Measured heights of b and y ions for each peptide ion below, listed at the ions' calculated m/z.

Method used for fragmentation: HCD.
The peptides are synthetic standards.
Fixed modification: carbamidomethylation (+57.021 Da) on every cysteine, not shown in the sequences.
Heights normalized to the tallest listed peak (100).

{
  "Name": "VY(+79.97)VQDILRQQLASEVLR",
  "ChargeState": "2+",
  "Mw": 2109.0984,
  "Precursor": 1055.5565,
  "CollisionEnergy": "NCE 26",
  "peaks": [[175.119, 13, "y1"], [288.203, 5, "y2"], [387.271, 9, "y3"], [516.314, 4, "y4"], [600.346, 9, "y10 2+"], [603.346, 14, "y5"], [656.888, 13, "y11 2+"], [674.383, 17, "y6"], [713.430, 100, "y12 2+"], [770.944, 20, "y13 2+"], [787.467, 8, "y7"], [834.973, 8, "y14 2+"], [884.507, 15, "y15 2+"], [915.526, 6, "y8"], [1006.022, 5, "y16 2+"], [1043.584, 11, "y9"], [1067.529, 10, "b8"], [1436.730, 10, "b11"], [1507.767, 5, "b12"], [1723.841, 4, "b14"]]
}

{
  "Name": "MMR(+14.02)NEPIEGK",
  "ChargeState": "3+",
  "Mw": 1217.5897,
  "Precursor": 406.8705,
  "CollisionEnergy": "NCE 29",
  "peaks": [[147.113, 28, "y1"], [204.134, 100, "y2"], [263.088, 6, "b2"], [272.160, 45, "y5 2+"], [274.128, 6, "b4 2+"], [333.177, 71, "y3"], [338.649, 15, "b5 2+"], [387.175, 19, "b6 2+"], [433.205, 7, "b3"], [446.261, 41, "y4"], [478.762, 23, "y8 2+"], [543.314, 83, "y5"], [544.282, 92, "y9 2+"], [547.248, 42, "b4"], [676.291, 63, "b5"], [773.343, 6, "b6"], [886.427, 2, "b7"]]
}

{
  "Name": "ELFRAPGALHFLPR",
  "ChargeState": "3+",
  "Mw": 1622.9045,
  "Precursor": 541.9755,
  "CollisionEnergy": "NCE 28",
  "peaks": [[175.119, 5, "y1"], [243.134, 3, "b2"], [272.172, 9, "y2"], [335.195, 87, "y5 2+"], [385.256, 21, "y3"], [386.211, 2, "b7 2+"], [391.737, 15, "y6 2+"], [421.730, 4, "b8 2+"], [427.256, 2, "y7 2+"], [478.272, 2, "b9 2+"], [504.293, 5, "y9 2+"], [532.324, 100, "y4"], [539.811, 7, "y10 2+"], [546.303, 2, "b4"], [546.801, 44, "b10 2+"], [617.341, 2, "b5"], [620.335, 13, "b11 2+"], [669.383, 38, "y5"], [676.877, 5, "b12 2+"], [691.396, 19, "y12 2+"], [747.938, 5, "y13 2+"], [771.415, 3, "b7"], [782.467, 3, "y6"], [842.452, 32, "b8"], [910.526, 2, "y8"], [955.536, 65, "b9"]]
}

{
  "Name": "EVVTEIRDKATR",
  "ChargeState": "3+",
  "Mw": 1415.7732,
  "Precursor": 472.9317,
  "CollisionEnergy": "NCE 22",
  "peaks": [[229.118, 12, "b2"], [238.153, 2, "y4 2+"], [328.187, 2, "b3"], [347.204, 2, "y3"], [373.717, 3, "y6 2+"], [430.259, 16, "y7 2+"], [475.299, 1, "y4"], [494.780, 16, "y8 2+"], [545.304, 71, "y9 2+"], [594.838, 100, "y10 2+"], [644.373, 5, "y11 2+"]]
}

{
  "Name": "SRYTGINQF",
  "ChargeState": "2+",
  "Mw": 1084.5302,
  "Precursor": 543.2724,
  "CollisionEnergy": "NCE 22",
  "peaks": [[166.086, 29, "y1"], [244.140, 5, "b2"], [294.145, 21, "y2"], [339.682, 5, "b6 2+"], [396.704, 28, "b7 2+"], [407.204, 6, "b3"], [408.188, 23, "y3"], [460.733, 63, "b8 2+"], [508.251, 16, "b4"], [521.272, 3, "y4"], [565.273, 15, "b5"], [578.293, 3, "y5"], [678.357, 100, "b6"], [792.400, 58, "b7"], [842.404, 2, "y7"], [920.458, 41, "b8"]]
}

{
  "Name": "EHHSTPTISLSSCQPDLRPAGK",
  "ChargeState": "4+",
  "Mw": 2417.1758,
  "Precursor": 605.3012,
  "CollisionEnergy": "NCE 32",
  "peaks": [[147.113, 19, "y1"], [204.134, 6, "y2"], [267.109, 12, "b2"], [321.208, 9, "y6 2+"], [372.224, 12, "y4"], [395.678, 16, "b7 2+"], [404.168, 9, "b3"], [427.248, 16, "y8 2+"], [452.220, 12, "b8 2+"], [491.200, 6, "b4"], [495.736, 16, "b9 2+"], [528.325, 9, "y5"], [552.278, 6, "b10 2+"], [571.293, 19, "y10 2+"], [577.302, 6, "y16 3+"], [592.247, 22, "b5"], [593.265, 3, "b16 3+"], [614.809, 28, "y11 2+"], [641.409, 38, "y6"], [658.325, 100, "y12 2+"], [714.867, 25, "y13 2+"], [756.436, 6, "y7"], [758.383, 59, "y14 2+"], [790.348, 22, "b7"], [814.925, 12, "y15 2+"], [853.489, 81, "y8"], [865.449, 3, "y16 2+"], [903.432, 9, "b8"], [964.499, 9, "y18 2+"], [981.548, 12, "y9"], [990.464, 6, "b9"], [1228.610, 6, "y11"]]
}

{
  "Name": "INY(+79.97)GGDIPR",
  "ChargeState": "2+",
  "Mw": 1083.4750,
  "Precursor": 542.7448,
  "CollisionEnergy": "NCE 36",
  "peaks": [[175.119, 29, "y1"], [228.134, 23, "b2"], [272.172, 79, "y2"], [385.256, 100, "y3"], [471.164, 12, "b3"], [486.203, 5, "y8 2+"], [500.283, 8, "y4"], [557.304, 18, "y5"], [614.326, 86, "y6"], [700.234, 5, "b6"], [857.355, 68, "y7"], [971.398, 62, "y8"]]
}

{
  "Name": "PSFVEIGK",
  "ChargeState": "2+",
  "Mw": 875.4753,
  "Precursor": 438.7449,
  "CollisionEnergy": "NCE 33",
  "peaks": [[147.113, 26, "y1"], [185.092, 48, "b2"], [204.134, 68, "y2"], [317.218, 72, "y3"], [332.160, 21, "b3"], [431.229, 12, "b4"], [446.261, 36, "y4"], [545.329, 35, "y5"], [560.271, 19, "b5"], [673.356, 2, "b6"], [692.398, 49, "y6"], [779.430, 100, "y7"]]
}

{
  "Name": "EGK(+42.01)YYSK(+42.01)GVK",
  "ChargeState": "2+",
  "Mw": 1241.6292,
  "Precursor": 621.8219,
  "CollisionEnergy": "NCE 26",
  "peaks": [[147.113, 14, "y1"], [246.181, 3, "y2"], [303.203, 16, "y3"], [357.177, 34, "b3"], [443.737, 2, "y7 2+"], [473.308, 11, "y4"], [520.240, 4, "b4"], [528.790, 23, "y8 2+"], [557.301, 4, "y9 2+"], [560.340, 63, "y5"], [683.304, 1, "b5"], [723.404, 95, "y6"], [886.467, 100, "y7"], [1056.572, 3, "y8"]]
}